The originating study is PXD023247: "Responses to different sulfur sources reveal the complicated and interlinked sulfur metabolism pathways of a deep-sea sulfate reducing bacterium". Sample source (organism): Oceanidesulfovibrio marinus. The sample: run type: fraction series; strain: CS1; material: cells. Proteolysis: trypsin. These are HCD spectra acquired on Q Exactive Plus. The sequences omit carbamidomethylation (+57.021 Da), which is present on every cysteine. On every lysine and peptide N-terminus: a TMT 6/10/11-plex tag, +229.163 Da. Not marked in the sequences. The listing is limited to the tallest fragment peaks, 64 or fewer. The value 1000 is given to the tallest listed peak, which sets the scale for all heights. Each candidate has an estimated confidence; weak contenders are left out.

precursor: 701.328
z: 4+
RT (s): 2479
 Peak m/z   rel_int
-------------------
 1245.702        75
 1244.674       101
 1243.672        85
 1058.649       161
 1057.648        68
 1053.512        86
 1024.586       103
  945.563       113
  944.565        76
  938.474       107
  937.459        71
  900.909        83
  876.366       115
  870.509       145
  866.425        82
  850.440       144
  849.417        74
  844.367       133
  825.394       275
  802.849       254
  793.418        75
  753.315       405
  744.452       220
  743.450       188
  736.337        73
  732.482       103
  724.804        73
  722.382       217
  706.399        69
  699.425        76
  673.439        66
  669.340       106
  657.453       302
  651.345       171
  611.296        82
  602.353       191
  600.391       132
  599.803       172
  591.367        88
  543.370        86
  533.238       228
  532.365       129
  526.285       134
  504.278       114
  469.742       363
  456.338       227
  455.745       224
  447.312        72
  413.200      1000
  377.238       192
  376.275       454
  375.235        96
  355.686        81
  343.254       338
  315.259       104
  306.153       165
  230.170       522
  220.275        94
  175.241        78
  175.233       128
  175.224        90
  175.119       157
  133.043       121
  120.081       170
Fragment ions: nothing assigned
Possible identities: unassigned
Measured neutral mass: 2801.283 Da